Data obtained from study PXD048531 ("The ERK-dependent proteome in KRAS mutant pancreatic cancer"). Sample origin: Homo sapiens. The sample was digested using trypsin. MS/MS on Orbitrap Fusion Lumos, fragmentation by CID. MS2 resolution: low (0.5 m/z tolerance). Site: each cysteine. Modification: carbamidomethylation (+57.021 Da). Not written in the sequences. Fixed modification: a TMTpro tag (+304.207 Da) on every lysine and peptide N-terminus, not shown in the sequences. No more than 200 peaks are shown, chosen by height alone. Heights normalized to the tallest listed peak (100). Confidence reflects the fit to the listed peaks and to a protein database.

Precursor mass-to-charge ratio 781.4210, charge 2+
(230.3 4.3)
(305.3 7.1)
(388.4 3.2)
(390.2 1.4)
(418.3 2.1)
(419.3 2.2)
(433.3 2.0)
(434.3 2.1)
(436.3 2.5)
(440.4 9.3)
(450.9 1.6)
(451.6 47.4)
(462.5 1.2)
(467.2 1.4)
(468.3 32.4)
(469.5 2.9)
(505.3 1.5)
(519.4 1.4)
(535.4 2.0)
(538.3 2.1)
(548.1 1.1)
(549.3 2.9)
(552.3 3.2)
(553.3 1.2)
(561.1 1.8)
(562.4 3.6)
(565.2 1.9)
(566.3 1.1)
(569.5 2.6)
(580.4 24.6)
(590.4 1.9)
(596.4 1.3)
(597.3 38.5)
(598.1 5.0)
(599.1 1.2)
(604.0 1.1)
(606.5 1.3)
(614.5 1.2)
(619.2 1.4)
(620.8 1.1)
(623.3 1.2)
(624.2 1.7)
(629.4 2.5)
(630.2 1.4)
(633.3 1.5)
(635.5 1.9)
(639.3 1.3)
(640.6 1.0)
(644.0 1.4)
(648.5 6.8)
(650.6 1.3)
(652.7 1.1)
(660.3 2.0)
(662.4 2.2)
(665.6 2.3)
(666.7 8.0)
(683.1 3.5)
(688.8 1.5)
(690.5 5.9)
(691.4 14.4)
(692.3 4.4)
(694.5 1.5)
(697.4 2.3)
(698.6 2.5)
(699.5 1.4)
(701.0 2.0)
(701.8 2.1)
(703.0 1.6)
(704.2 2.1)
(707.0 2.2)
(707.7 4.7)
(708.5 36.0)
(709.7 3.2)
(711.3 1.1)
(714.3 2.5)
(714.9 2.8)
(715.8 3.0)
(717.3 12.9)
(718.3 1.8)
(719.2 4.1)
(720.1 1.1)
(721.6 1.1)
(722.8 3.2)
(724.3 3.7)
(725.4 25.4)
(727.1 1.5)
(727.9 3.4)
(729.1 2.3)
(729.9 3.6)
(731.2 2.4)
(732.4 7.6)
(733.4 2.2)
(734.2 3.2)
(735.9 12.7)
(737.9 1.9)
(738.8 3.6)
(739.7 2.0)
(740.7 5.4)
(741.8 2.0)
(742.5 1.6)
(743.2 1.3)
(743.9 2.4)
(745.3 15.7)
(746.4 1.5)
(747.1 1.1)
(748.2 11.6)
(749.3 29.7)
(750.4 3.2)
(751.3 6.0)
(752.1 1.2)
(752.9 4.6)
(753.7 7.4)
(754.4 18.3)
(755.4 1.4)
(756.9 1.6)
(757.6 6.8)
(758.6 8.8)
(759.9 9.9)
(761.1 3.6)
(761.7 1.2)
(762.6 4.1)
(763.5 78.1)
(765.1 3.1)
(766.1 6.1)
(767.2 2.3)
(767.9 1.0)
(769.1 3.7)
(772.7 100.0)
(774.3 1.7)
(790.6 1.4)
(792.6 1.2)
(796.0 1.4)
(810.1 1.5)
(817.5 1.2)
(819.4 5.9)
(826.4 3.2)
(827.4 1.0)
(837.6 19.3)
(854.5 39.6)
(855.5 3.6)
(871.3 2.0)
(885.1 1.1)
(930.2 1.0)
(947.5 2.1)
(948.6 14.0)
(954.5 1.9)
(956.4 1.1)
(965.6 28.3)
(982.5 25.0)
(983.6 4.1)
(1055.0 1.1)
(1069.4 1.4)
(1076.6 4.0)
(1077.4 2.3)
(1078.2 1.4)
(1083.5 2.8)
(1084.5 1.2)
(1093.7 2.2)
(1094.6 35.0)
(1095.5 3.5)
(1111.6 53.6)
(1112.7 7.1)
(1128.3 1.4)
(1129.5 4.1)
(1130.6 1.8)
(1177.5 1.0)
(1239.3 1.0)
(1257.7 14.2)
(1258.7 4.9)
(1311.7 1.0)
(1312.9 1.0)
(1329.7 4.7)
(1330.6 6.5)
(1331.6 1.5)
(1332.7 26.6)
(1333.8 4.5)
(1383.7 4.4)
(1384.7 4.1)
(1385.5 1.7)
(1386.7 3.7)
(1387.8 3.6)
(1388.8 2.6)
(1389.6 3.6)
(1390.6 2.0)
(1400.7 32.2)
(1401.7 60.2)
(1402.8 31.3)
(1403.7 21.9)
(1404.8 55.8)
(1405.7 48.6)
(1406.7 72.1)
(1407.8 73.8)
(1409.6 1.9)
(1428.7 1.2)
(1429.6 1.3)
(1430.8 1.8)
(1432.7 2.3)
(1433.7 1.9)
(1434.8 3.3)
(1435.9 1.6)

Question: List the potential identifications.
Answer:
1. YEQEQEK	99%

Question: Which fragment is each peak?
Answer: y1-NH3 434.3 | a1 440.4 | b1 468.3 | y2-H2O 562.4 | a2 569.5 | y2 580.4 | b2 597.3 | y3-H2O 690.5 | y3-NH3 691.4 | y3-NH3+i 692.3 | a3 697.4 | y3 708.5 | b3 725.4 | parent-H2O^2 772.7 | y4-H2O 819.4 | a4 826.4 | y4 837.6 | b4 854.5 | b4+i 855.5 | y5-H2O 947.5 | y5-NH3 948.6 | y5 965.6 | b5 982.5 | b5+i 983.6 | y6-H2O 1076.6 | y6-H2O+i 1077.4 | a6 1083.5 | y6 1094.6 | y6+i 1095.5 | b6 1111.6 | b6+i 1112.7

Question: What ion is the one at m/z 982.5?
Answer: The identity of the m/z 982.5 peak is b5: the first 5 residues (YEQEQ), charge 1+.

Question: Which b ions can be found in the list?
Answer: b1, b2, b3, b4, b5 and b6.

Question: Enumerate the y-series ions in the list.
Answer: y2, y3, y4, y5 and y6.

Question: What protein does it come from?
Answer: Translation initiation factor IF-2, mitochondrial (MTIF2, P46199), residues 449 to 455.